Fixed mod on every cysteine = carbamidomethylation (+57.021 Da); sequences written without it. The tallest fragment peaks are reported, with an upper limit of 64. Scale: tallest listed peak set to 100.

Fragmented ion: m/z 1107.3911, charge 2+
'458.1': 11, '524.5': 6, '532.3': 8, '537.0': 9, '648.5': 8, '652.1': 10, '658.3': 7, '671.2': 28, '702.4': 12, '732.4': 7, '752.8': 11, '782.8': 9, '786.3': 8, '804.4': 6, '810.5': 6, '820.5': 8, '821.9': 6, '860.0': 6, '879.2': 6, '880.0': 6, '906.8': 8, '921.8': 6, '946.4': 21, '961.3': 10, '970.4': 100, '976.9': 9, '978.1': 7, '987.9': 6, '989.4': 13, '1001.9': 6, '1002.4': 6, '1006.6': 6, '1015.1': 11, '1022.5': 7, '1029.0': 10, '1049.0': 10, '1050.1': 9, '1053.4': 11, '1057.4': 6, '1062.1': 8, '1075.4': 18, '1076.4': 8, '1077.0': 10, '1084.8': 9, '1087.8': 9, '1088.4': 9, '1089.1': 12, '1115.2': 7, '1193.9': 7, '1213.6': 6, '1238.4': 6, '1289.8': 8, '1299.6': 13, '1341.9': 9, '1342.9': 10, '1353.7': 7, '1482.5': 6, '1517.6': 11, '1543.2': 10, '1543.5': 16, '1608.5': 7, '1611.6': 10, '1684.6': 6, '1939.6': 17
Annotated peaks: 532.3 b4, 671.2 y5, 732.4 b6, 786.3 y6, 921.8 y14(2+), 946.4 y7, 970.4 y15(2+), 1057.4 y8-H2O, 1075.4 y8, 1076.4 y8 iso1, 1238.4 y9, 1482.5 y11, 1543.5 b12, 1611.6 y12, 1939.6 y15
Peptide: NCPCAEEDYECDFGYER (99%)
Modifications: only the fixed ones
Molecular formula: C90H124N24O36S3
Monoisotopic mass: 2212.7772 Da
Mass error: -4.3 ppm
Explained intensity: 39%
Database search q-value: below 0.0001
From protein: VPS10 domain-containing protein (AB1Y20_009167, A0AB34K329)
Location: 610-626
Organism: Prymnesium parvum
Precursor neutral mass: 2212.768 Da
Order taken from the database: N1-C2, E7-D8, F13-R17

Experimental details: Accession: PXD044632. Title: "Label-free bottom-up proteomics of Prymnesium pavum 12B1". Sample species: Prymnesium parvum. The digest was prepared with trypsin. MS instrument: Orbitrap Fusion | fragmentation: CID. Fragment m/z values are accurate only to about 0.5.